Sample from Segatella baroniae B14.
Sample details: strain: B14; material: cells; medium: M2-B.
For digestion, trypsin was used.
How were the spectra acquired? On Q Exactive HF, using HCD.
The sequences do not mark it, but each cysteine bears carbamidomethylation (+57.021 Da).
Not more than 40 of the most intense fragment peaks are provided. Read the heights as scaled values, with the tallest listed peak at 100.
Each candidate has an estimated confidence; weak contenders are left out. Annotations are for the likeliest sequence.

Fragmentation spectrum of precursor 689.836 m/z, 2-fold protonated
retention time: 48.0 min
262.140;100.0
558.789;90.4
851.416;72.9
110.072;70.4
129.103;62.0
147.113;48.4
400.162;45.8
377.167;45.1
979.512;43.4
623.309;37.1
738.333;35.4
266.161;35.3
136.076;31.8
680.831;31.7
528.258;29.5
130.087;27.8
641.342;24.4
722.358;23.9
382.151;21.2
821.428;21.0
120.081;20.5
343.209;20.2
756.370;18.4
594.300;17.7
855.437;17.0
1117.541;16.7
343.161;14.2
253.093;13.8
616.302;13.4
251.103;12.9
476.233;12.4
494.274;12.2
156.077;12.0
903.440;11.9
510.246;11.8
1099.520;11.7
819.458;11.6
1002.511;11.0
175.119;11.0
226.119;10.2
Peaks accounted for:
m/z 147.113: y_1
m/z 262.140: y_2
m/z 377.167: y_3
m/z 476.233: y_4
m/z 623.309: y_5
m/z 738.333: y_6
m/z 851.416: y_7
m/z 979.512: y_8
m/z 558.789: y_9 2+
m/z 616.302: y_10 2+
m/z 400.162: b_3
m/z 528.258: b_4
m/z 641.342: b_5
m/z 756.370: b_6
m/z 903.440: b_7
m/z 1002.511: b_8
m/z 1117.541: b_9
m/z 129.103: y_1-H2O
m/z 130.087: y_1-NH3
m/z 382.151: b_3-H2O
m/z 510.246: b_4-H2O
m/z 1099.520: b_9-H2O
m/z 680.831: parent-H2O 2+
m/z 253.093: internal-DH
m/z 266.161: internal-HK
m/z 494.274: internal-DHKI
m/z 110.072: Imm-H
m/z 120.081: Imm-F
Possible sequences:
* FDHKIDFVDDK, probability 0.99
Modifications: none
Molecular formula: C63H91N15O20
Explained intensity: 83%
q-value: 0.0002
Precursor neutral mass: 1377.657 Da
Order taken from the database: none